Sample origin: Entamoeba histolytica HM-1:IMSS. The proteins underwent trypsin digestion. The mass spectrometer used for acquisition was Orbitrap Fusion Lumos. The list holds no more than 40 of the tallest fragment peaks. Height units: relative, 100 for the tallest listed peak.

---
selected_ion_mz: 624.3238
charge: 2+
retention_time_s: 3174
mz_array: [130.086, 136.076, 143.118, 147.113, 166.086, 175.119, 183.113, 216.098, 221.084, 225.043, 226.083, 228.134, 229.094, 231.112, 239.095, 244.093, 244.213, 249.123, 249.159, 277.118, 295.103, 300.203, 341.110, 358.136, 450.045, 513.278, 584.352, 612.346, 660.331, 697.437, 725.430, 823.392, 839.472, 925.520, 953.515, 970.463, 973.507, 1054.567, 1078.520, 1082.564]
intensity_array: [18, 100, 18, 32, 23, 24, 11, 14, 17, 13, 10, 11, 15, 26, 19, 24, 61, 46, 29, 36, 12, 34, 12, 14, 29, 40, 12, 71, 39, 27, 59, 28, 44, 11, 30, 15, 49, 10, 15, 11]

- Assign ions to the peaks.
  y(1) 166.086
y(2)-H2O 277.118
internal NNE 358.136
b(4) 513.278
a(5) 584.352
b(5) 612.346
a(6) 697.437
b(6) 725.430
b(7) 839.472
a(8) 925.520
b(8) 953.515
a(9) 1054.567
b(9) 1082.564

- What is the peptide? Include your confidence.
  LRNEVINNEF
Probability correct: 0.99

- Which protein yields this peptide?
  Long-chain-fatty-acid--CoA ligase, putative (EHI_153720, C4LSF2), residues 649 to 658.

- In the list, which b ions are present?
  b4, b5, b6, b7, b8 and b9.

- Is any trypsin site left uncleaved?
  1 altogether: after R2.

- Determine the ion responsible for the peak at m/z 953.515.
  Assignment for m/z 953.515: b(8), i.e. the first 8 residues (LRNEVINN), charge 1+.